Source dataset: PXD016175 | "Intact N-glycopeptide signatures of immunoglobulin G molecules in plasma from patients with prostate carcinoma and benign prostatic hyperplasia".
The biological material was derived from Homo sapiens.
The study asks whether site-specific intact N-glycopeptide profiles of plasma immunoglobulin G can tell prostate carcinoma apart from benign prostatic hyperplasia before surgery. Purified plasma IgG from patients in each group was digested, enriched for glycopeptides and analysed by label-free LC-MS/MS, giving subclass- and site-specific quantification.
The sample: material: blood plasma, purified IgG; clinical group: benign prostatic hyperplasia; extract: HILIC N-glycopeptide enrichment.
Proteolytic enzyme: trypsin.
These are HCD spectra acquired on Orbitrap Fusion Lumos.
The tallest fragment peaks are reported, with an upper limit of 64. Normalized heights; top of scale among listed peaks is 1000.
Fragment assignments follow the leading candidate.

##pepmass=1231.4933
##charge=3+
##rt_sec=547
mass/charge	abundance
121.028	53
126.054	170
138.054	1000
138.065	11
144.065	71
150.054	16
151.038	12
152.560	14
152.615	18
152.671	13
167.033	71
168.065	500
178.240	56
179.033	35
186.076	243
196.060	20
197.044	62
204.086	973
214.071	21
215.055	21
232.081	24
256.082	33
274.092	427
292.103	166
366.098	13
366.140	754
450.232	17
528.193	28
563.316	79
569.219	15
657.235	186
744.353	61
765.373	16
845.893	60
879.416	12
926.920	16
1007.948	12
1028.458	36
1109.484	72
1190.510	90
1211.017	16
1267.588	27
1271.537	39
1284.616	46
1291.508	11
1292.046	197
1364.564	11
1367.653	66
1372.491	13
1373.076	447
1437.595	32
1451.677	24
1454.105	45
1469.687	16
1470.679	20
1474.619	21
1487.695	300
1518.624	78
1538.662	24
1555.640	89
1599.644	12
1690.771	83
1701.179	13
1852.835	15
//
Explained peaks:
450.232  y4
563.316  y5 +I
765.373  y7 +SD
879.416  y8 +N
138.054  HexNAc fragment
144.065  HexNAc fragment
168.065  HexNAc-2H2O
186.076  HexNAc-H2O
204.086  HexNAc
274.092  NeuAc-H2O
292.103  NeuAc
366.140  HexHexNAc
528.193  Hex2HexNAc
657.235  HexHexNAcNeuAc
744.353  Y1++
845.893  Y2++
926.920  Y3++
1007.948  Y4++
1284.616  Y0
1487.695  Y1
1690.771  Y2
1852.835  Y3
Peptide matches:
1. YKN[Glycan:HexNAc5Hex5NeuAc2]NSDISSTR - 90%
Modifications: an N-glycan of composition HexNAc5Hex5NeuAc2 on N3 | Chemical formula: C144H234N24O87 | Share of listed intensity explained: 71% | Bond coverage: 4 of 10 | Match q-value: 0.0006 | Species: Homo sapiens | Stretches of unproven order: Y1-N3, S5-D6, S8-R11